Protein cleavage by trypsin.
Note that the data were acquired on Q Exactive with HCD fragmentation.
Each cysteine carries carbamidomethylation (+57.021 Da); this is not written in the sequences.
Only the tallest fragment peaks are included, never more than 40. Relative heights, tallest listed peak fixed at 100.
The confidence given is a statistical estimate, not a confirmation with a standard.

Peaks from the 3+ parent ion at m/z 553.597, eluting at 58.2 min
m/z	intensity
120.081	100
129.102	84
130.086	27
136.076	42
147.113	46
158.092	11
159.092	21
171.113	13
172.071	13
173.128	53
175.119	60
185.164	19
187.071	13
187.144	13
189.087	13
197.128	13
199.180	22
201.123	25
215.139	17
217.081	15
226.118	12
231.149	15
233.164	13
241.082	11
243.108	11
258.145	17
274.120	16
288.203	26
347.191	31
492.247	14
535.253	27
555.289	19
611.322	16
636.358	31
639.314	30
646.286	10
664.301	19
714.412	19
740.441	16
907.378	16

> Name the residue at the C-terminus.
Lysine, symbol K.

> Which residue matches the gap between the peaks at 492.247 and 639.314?
Observed difference: 147.067. Matching residue: phenylalanine (F). Residue mass: 147.068.

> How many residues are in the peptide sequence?
15 amino acid residues.

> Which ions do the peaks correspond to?
120.081 = imm F; 129.102 = y1-H2O; 130.086 = y1-NH3; 147.113 = y1; 258.145 = y2-H2O; 347.191 = y3; 492.247 = b4; 535.253 = y5; 611.322 = a5; 639.314 = b5; 646.286 = y6-H2O; 664.301 = y6; 907.378 = y9

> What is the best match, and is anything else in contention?
KTDFFIGGEEGMAEK
ID confidence: 0.99

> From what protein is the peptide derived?
Nuclear migration protein nudC (NUDC, Q9Y266), residues 39 to 53.

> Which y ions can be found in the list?
y1, y3, y5, y6 and y9.

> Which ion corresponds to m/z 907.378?
m/z 907.378 is identified as y9, representing the last 9 residues (GGEEGMAEK), charge 1+.

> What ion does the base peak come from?
The peak at m/z 120.081 is the ion imm F, which here means the immonium ion of phenylalanine.